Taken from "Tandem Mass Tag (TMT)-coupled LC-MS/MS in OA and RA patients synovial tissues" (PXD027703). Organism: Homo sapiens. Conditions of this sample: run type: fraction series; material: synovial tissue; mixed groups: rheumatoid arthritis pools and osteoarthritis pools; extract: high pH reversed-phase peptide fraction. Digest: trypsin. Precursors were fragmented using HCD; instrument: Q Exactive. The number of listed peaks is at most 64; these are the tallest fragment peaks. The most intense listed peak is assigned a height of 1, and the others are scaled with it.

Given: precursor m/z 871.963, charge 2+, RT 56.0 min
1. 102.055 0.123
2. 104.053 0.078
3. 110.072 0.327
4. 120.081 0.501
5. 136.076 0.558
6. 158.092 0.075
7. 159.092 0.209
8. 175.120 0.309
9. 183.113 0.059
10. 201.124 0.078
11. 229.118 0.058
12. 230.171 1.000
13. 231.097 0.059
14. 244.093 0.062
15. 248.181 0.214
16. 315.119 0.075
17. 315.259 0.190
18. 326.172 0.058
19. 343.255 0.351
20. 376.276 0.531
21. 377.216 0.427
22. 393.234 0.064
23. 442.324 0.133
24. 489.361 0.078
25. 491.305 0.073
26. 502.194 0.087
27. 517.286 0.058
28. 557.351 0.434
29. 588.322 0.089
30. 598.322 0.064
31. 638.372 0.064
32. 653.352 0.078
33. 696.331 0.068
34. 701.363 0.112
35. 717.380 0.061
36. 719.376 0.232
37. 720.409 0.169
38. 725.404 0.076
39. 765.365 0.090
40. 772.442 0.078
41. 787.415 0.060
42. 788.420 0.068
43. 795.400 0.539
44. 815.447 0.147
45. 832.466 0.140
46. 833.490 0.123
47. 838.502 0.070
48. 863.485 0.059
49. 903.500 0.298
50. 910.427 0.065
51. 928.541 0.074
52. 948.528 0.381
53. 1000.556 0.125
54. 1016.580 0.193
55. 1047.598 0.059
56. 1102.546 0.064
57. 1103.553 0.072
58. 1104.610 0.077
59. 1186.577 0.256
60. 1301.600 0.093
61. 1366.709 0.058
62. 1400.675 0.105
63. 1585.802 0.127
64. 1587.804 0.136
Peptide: [TMT6plex]-LVDYLDVGFDTTR
Certainty: secure
Formula: C76[13C]4H124N17[15N]O25
Calculated mass: 1741.9090 Da
Backbone bonds with an ion: 10 of 12
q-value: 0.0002
Protein: Collagen alpha-3(VI) chain (COL6A3, P12111)
Taxon: Homo sapiens
Residues whose order the peaks leave open: F9-D10
Identified fragments: 230.171 [intact tag], 136.076 [imm. Y], 795.400 [y7], 120.081 [imm. F], 557.351 [b3], 377.216 [y3], 948.528 [b6], 343.255 [b1], 175.120 [y1], 1186.577 [y10], 315.259 [a1], 720.409 [b4], 442.324 [b2], 833.490 [b5], 1400.675 [y12], 1301.600 [y11], 201.124 [int. LD-CO], 1104.610 [b8], 158.092 [y1-NH3], 696.331 [y6], 910.427 [y8], 1047.598 [b7], 229.118 [int. LD], 1366.709 [b10]